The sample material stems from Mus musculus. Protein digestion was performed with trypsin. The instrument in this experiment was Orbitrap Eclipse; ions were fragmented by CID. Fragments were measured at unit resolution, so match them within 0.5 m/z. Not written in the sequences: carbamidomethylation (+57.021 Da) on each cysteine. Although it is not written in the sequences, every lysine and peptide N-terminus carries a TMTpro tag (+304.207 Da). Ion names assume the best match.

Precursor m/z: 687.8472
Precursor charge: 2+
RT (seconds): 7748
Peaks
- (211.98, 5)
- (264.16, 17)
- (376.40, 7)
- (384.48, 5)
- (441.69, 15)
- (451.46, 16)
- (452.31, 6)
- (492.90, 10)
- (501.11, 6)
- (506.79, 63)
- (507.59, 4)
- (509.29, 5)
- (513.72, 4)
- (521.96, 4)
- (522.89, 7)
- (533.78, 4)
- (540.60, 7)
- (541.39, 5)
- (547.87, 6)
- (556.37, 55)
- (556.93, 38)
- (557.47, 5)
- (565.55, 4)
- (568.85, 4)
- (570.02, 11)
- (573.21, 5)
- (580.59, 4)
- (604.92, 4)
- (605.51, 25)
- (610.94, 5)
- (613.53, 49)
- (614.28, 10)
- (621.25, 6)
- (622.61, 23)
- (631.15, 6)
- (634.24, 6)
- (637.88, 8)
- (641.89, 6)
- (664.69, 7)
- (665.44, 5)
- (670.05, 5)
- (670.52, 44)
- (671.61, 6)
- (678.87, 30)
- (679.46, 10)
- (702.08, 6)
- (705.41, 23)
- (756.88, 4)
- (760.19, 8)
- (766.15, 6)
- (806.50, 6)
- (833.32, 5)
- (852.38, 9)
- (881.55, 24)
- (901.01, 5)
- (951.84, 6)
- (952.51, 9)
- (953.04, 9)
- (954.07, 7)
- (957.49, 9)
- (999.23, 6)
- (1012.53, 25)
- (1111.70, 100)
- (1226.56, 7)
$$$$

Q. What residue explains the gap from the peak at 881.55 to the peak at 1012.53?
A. For a gap of 130.98, the match is methionine (M), with residue mass 131.04.

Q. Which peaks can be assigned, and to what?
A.
264.16	y2 +NM
705.41	y6
852.38	y7 +F
376.40	b1 +A
670.52	b3 +FF
881.55	b5 +PN
1012.53	b6 +M
1111.70	b7 +V
678.87	precursor-H2O++
671.61	b3 13C

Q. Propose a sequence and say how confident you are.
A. AFFPNMVNM, probability 99%

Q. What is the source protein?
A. Protein-arginine deiminase type-2 (Padi2, Q08642), residues 591 to 599 (other genes whose proteins hold it: 1).